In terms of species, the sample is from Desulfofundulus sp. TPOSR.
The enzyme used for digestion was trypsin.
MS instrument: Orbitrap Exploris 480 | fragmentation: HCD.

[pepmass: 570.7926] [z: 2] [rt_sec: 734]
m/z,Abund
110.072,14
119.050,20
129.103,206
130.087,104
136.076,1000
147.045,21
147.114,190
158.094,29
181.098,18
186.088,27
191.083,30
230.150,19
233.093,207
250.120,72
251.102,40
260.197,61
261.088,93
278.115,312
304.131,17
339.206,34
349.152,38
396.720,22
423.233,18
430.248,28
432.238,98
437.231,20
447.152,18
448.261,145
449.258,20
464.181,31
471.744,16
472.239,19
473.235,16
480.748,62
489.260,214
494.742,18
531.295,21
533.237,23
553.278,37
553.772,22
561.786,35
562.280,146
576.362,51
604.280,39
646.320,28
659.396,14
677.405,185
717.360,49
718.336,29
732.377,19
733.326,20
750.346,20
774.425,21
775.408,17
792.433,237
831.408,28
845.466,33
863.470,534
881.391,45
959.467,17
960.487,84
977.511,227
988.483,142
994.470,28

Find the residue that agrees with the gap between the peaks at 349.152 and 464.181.
Gap of 115.029 observed, consistent with residue mass 115.027 for aspartate (D).

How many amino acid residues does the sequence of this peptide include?
10 residues in total.

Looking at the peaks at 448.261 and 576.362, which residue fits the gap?
The interval measures 128.101 and matches lysine (K), residue mass 128.095.

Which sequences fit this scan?
YNADTKGMLK
ID confidence: confident

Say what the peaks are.
* 147.11 = y1
* 260.20 = y2
* 448.26 = y4
* 576.36 = y5
* 677.41 = y6
* 339.21 = y6^2+
* 792.43 = y7
* 396.72 = y7^2+
* 863.47 = y8
* 432.24 = y8^2+
* 977.51 = y9
* 489.26 = y9^2+
* 278.12 = b2
* 349.15 = b3
* 464.18 = b4
* 750.35 = b7
* 881.39 = b8
* 994.47 = b9
* 129.10 = y1-H2O
* 130.09 = y1-NH3
* 430.25 = y4-H2O
* 659.40 = y6-H2O
* 774.43 = y7-H2O
* 775.41 = y7-NH3
* 845.47 = y8-H2O
* 423.23 = y8-H2O^2+
* 960.49 = y9-NH3
* 480.75 = y9-NH3^2+
* 261.09 = b2-NH3
* 447.15 = b4-NH3
* 733.33 = b7-NH3
* 250.12 = a2
* 561.79 = precursor-H2O^2+
* 562.28 = precursor-NH3^2+
* 158.09 = int(NA-CO)
* 186.09 = int(NA)
* 230.15 = int(TK)
* 136.08 = imm. Y